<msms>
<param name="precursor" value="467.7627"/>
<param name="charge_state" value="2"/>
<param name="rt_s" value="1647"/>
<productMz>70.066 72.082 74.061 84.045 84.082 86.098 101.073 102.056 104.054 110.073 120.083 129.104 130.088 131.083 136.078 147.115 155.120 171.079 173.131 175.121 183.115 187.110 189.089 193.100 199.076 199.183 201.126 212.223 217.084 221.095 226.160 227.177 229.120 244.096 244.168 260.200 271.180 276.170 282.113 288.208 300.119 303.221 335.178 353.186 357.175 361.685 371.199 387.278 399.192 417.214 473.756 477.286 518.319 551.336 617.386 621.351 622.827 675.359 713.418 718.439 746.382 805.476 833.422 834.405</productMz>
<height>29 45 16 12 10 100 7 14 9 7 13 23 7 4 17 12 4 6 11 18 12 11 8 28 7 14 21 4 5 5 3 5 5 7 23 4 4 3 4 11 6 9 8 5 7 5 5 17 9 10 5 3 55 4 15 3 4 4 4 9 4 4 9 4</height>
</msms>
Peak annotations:
175.12 y1 +R
288.21 y2 +L
387.28 y3 +V
518.32 y4 +M
617.39 y5 +V
718.44 y6 +T
805.48 y7 +S
217.08 b2 +ES
271.18 y2-NH3
199.08 b2-H2O
300.12 b3-H2O
399.19 b4-H2O
102.06 a1
189.09 a2
173.13 internal TV-CO
183.12 internal TV-H2O
201.13 internal TV
72.08 Imm-V
74.06 Imm-T
84.05 Imm-E-H2O
86.10 Imm-L/I
104.05 Imm-M
Top candidate: ESTVMVLR
Match probability: 99%
Calculated mass: 933.4954 Da
Precursor error: +16.6 ppm
Explained intensity: 54%
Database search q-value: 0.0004
Species: Homo sapiens
Residues whose order the peaks leave open: none

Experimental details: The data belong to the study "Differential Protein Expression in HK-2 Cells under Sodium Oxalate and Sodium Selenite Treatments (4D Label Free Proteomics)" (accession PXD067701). Organism: Homo sapiens. Sample details: strain: HK-2; material: cells; treatment: sodium oxalate. The digest was prepared with trypsin. Recorded with HCD fragmentation (instrument: Q Exactive).